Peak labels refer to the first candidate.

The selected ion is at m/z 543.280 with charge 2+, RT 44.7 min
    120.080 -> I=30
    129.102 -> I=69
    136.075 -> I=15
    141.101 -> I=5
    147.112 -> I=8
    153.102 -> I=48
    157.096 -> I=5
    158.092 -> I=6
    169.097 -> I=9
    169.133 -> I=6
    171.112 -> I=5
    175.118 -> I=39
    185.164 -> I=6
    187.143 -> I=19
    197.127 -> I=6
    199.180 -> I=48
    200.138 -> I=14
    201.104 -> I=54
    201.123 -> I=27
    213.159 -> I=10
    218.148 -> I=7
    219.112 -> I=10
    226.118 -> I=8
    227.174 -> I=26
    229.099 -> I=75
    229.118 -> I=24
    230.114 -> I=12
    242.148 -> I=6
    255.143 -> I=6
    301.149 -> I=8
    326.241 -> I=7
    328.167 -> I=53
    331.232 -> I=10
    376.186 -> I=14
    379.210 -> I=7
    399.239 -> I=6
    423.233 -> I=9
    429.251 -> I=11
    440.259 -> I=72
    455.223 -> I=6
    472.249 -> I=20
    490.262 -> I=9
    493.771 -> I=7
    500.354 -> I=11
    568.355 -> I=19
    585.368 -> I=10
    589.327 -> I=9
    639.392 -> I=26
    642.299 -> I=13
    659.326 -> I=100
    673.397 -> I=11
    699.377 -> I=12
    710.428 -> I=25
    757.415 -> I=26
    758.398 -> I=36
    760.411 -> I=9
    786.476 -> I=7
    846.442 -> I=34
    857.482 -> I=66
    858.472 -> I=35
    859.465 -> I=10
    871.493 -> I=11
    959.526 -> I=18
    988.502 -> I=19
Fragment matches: y1+ (175.118) | y5+ (659.326) | y6+ (758.398) | y8+ (988.502) | b2+ (229.099) | b3+ (328.167) | y1-NH3+ (158.092) | y5-NH3+ (642.299) | a2+ (201.104)
Best hit: PMVVPLC(+57.02)NR 0.98
PTMs: carbamidomethylation on C7; Elemental formula: C46H80N14O12S2; Cleavages seen: 5 of 8; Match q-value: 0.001; Protein: Valine--tRNA ligase (Vars1, Q9Z1Q9); Residues: 656-664; Organism: Mus musculus; Cleavage: one end was not made by the enzyme

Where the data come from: Species: Mus musculus. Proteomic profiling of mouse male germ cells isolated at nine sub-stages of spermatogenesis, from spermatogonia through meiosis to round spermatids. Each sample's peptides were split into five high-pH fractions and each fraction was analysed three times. Conditions of this sample: material: male germ cells; fraction: fraction 5. The proteins underwent trypsin digestion. Instrument = Q Exactive HF; fragmentation = HCD.